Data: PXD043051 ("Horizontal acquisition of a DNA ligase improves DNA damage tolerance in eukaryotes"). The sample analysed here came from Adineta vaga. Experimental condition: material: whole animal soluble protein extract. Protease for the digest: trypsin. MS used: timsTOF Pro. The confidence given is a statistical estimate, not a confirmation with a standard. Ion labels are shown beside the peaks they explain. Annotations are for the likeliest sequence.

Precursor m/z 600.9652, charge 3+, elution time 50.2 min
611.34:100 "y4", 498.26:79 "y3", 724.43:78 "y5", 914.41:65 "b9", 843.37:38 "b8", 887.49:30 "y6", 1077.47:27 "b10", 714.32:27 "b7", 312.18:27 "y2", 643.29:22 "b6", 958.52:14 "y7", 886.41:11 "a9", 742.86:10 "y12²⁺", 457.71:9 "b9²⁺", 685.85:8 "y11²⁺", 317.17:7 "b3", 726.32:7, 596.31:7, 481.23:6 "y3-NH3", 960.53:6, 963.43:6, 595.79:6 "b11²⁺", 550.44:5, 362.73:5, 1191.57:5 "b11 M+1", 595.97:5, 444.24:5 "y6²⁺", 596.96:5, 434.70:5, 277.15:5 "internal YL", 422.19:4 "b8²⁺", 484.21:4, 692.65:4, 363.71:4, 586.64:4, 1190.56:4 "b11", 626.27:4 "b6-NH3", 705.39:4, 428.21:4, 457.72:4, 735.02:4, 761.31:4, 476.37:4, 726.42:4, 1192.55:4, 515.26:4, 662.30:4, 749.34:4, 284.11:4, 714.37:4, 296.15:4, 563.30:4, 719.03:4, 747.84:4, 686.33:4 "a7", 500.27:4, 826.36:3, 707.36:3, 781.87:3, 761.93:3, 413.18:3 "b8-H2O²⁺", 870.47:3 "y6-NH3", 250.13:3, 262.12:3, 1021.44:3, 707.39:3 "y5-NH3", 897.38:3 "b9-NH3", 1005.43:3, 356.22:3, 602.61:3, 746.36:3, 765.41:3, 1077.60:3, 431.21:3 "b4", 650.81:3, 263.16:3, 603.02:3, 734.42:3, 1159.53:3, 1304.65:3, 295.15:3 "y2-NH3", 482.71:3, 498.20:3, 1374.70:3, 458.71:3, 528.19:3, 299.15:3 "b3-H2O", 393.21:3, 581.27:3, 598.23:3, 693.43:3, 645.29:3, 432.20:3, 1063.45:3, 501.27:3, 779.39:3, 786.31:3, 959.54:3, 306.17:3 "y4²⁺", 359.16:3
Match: KGMNPDAEAYLIWHR
Assignment confidence: 0.99
Not ruled out: none
Calculated mass: 1799.8777 Da | Error: -2.2 ppm | Matched intensity: 72% | Cleavages seen: 10 of 14 | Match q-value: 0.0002 | Measured neutral mass: 1799.874 Da | Termini: one end was not made by the enzyme